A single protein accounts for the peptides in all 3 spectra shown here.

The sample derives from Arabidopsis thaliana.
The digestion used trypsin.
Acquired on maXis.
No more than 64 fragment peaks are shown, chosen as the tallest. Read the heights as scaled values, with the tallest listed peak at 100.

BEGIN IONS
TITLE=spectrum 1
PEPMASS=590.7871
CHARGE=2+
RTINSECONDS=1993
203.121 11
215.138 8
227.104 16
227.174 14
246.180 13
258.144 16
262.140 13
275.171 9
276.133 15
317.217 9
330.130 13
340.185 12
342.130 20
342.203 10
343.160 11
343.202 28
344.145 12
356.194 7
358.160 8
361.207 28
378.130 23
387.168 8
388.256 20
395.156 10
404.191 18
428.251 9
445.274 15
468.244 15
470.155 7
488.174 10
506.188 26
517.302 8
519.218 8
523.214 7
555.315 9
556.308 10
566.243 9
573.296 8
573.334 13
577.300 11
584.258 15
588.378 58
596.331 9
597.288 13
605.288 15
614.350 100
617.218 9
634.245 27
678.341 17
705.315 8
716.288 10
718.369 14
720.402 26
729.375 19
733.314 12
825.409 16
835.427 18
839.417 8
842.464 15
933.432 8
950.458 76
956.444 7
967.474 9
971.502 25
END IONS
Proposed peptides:
  MVDDFQQVAK: 0.99
Assignments:
- 950.458: y8
- 720.402: y6
- 835.427: y7
- 445.274: y4
- 573.334: y5
- 203.121: a2
- 556.308: y5-NH3
- 317.217: y3
- 428.251: y4-NH3
- 933.432: y8-NH3

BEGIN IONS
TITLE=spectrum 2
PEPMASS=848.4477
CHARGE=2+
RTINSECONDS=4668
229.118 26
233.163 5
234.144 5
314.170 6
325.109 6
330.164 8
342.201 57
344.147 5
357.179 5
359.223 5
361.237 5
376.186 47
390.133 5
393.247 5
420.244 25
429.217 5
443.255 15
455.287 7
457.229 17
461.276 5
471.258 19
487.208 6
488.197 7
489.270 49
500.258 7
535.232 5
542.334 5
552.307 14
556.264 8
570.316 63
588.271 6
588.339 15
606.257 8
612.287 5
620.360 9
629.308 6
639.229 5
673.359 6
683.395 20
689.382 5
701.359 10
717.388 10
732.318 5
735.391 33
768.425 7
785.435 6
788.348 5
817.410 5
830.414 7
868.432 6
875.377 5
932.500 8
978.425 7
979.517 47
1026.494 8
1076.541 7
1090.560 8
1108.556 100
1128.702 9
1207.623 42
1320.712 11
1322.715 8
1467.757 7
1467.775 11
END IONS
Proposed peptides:
  EVFLVEMIDSISVSK: 0.99
Assignments:
- 1108.556: y10
- 342.201: LVE internal
- 489.270: b4
- 376.186: b3
- 979.517: y9
- 1207.623: y11
- 735.391: y7
- 229.118: b2
- 420.244: y4
- 471.258: b4-H2O
- 588.339: b5
- 1320.712: y12
- 1467.775: y13
- 717.388: b6
- 620.360: y6
- 1090.560: y10-H2O
- 830.414: b7-H2O
- 1076.541: b9
- 234.144: y2
- 689.382: a6
- 461.276: a4

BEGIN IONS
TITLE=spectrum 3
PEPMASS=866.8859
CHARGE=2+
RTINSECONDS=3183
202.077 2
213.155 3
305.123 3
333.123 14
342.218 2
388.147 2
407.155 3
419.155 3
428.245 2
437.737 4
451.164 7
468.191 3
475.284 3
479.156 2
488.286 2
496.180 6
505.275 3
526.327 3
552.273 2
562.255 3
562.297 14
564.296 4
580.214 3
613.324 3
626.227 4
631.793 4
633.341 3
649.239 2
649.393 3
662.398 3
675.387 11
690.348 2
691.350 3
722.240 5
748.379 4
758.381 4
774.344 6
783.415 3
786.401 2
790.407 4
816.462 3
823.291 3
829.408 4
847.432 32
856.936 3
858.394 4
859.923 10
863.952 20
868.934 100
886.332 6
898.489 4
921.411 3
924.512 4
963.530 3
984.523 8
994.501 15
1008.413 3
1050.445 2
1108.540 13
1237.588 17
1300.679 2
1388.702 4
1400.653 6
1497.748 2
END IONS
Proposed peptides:
  SNMYENFGDIGMNIK: 0.99
Assignments:
- 847.432: y8
- 1237.588: y11
- 994.501: y9
- 562.297: y5
- 333.123: b3
- 1108.540: y10
- 675.387: y6
- 1400.653: y12
- 886.332: b7
- 496.180: b4
- 722.240: b6-NH3
- 790.407: y7
- 829.408: y8-H2O
- 468.191: a4
- 505.275: y4
- 305.123: a3
- 407.155: YEN internal
- 479.156: b4-NH3

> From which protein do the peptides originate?
Vacuolar protein sorting-associated protein 45 homolog (VPS45, O49048).

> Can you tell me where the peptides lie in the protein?
EVFLVEMIDSISVSK (47-61), SNMYENFGDIGMNIK (284-298), MVDDFQQVAK (300-309).

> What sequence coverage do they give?
They cover 40 of 569 residues (7%).